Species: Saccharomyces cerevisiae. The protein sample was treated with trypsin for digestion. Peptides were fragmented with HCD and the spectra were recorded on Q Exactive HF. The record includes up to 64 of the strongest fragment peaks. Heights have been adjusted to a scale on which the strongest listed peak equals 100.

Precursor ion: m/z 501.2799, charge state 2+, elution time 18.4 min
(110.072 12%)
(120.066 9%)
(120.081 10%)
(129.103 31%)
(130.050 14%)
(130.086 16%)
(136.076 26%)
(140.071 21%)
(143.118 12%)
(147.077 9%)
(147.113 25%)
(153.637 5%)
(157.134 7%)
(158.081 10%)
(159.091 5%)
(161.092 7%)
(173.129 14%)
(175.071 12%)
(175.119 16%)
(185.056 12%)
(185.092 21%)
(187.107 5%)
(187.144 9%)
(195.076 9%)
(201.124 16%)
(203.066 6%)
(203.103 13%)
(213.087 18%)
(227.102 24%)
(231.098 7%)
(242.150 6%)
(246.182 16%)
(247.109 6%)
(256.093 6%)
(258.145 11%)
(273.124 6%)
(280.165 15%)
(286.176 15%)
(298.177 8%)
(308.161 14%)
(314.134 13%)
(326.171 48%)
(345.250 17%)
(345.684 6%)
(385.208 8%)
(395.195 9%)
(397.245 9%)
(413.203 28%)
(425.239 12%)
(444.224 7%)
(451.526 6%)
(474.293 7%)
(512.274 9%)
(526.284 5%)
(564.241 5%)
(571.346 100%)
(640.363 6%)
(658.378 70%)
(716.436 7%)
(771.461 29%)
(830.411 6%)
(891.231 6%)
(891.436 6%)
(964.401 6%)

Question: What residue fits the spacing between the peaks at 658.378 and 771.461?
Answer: Gap of 113.083 observed, consistent with residue mass 113.084 for leucine or isoleucine (L/I).

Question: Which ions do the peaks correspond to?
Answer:
147.11 y1 +K
246.18 y2 +V
345.25 y3 +V
474.29 y4 +E
571.35 y5 +P
286.18 y5^2
658.38 y6 +S
771.46 y7 +L
231.10 b2 +ET
129.10 y1-H2O
130.09 y1-NH3
640.36 y6-H2O
213.09 b2-H2O
326.17 b3-H2O
413.20 b4-H2O
203.10 a2
173.13 internal-LS-CO
185.09 internal-SP
201.12 internal-LS
227.10 internal-PE
280.17 internal-LSP-H2O
298.18 internal-LSP
314.13 internal-SPE
425.24 internal-PEVV

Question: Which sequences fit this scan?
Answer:
* ETLSPEVVK (0.99)

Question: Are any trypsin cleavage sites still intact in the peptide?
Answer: No site was missed.

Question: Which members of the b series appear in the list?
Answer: b2.

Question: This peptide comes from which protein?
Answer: Protoplast secreted protein 2 (PST2, Q12335), residues 40 to 48.